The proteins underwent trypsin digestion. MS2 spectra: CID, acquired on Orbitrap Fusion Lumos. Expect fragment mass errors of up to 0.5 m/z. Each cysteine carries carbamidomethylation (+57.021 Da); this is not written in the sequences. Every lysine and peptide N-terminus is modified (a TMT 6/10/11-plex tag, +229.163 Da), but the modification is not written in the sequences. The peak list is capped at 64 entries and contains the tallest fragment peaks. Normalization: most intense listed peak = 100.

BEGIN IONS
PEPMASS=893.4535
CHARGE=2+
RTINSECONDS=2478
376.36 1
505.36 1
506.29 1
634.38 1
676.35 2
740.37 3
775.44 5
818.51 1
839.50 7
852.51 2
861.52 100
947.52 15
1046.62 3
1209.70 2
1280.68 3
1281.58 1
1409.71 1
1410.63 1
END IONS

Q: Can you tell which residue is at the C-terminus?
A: Lysine, symbol K.

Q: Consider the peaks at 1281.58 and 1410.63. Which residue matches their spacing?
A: For a gap of 129.05, the match is glutamate (E), with residue mass 129.04.

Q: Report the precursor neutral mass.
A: Taking the proton mass 1.00728 off the m/z and then multiplying by 2 gives 1784.892 Da.

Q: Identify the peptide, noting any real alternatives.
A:
#1 M(ox)EAYVPSEEEK - 99%

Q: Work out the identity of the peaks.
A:
- y_6, 947.52
- b_5, 839.50
- y_7, 1046.62
- b_4, 740.37
- y_9, 1280.68
- y_8, 1209.70
- y_3, 634.38
- y_1, 376.36
- y_2, 505.36
- b_10, 1410.63
- b_9, 1281.58

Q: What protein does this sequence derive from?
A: Biorientation of chromosomes in cell division protein 1-like 1 (BOD1L1, Q8NFC6), residues 2672 to 2682.

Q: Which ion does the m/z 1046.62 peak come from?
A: m/z 1046.62, ion y_7, the last 7 residues (VPSEEEK), charge 1+.

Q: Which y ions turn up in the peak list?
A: y1, y2, y3, y6, y7, y8 and y9.